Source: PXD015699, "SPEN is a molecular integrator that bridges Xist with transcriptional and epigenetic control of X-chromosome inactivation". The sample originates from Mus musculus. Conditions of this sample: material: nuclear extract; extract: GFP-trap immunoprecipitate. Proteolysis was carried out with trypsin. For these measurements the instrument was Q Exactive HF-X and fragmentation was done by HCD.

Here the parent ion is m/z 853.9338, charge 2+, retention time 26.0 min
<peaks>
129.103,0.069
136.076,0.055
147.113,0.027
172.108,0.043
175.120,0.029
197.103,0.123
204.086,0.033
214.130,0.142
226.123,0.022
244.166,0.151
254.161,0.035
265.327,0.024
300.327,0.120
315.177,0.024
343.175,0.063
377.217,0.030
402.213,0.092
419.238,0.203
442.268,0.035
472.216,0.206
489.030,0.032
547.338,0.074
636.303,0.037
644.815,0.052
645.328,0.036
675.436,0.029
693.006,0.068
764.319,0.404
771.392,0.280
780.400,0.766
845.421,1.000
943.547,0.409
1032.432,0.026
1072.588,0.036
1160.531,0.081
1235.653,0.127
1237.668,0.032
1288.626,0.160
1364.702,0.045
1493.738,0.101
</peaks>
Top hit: GREEYEGPNKKPRF
Estimated confidence: 99%
Formula: C75H115N23O23; Monoisotopic mass: 1705.8536 Da; Precursor mass error: -0.3 ppm; Matched intensity: 71%; Bond coverage: 9 of 13; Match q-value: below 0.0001; Source protein: Splicing factor, proline- and glutamine-rich (Sfpq, Q8VIJ6); Location: 686-699; Taxon: Mus musculus; Order not fixed by the main ion series: G1-R2, G7-N9, P12-R13
Ion assignments: 136.076 is imm. Y, 197.103 is b2-NH3, 214.130 is b2, 254.161 is int. PR, 315.177 is a3, 343.175 is b3, 402.213 is y3-NH3, 419.238 is y3, 472.216 is b4, 547.338 is y4, 636.303 is b11-NH3^2, 644.815 is b11^2, 675.436 is y5, 764.319 is b6, 771.392 is b13^2, 845.421 is parent-NH3^2, 943.547 is y8, 1032.432 is b9, 1072.588 is y9, 1160.531 is b10, 1235.653 is y10, 1288.626 is b11, 1364.702 is y11, 1493.738 is y12